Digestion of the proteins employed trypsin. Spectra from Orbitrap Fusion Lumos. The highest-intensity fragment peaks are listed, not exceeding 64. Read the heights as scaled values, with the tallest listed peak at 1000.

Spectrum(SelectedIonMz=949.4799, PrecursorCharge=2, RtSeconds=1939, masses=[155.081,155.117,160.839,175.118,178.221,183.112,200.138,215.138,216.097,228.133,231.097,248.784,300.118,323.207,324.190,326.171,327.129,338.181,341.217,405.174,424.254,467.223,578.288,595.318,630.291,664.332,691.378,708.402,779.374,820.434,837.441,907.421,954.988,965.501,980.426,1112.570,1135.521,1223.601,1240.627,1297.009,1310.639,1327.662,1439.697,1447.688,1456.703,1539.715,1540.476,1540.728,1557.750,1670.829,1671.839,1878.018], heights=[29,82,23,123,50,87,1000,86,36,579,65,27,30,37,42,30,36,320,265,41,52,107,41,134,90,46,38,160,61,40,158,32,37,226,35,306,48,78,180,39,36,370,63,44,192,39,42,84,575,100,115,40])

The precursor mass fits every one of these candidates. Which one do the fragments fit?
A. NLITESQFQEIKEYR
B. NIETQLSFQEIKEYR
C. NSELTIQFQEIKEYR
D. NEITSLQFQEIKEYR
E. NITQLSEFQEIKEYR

The answer is NLITESQFQEIKEYR, option A. Counting the matched b and y ions gives 17 for A, 10 for B, 9 for C, 9 for D and 10 for E.

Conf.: secure
Assignments: 200.138 [a2] | 228.133 [b2] | 1557.750 [y12] | 1327.662 [y10] | 338.181 [y2] | 1112.570 [y8] | 341.217 [b3] | 965.501 [y7] | 1456.703 [y11] | 1240.627 [y9] | 708.402 [y5] | 837.441 [y6] | 595.318 [y4] | 175.118 [y1] | 1671.839 [y13 13C] | 467.223 [y3] | 1670.829 [y13] | 215.138 [IT internal] | 1540.728 [y12-NH3] | 1223.601 [y9-NH3] | 231.097 [TE internal] | 779.374 [y12++] | 424.254 [b4-H2O] | 664.332 [y10++] | 324.190 [b3-NH3] | 578.288 [y4-NH3] | 405.174 [FQE internal] | 691.378 [y5-NH3] | 323.207 [b3-H2O] | 216.097 [SQ internal] | 1310.639 [y10-NH3]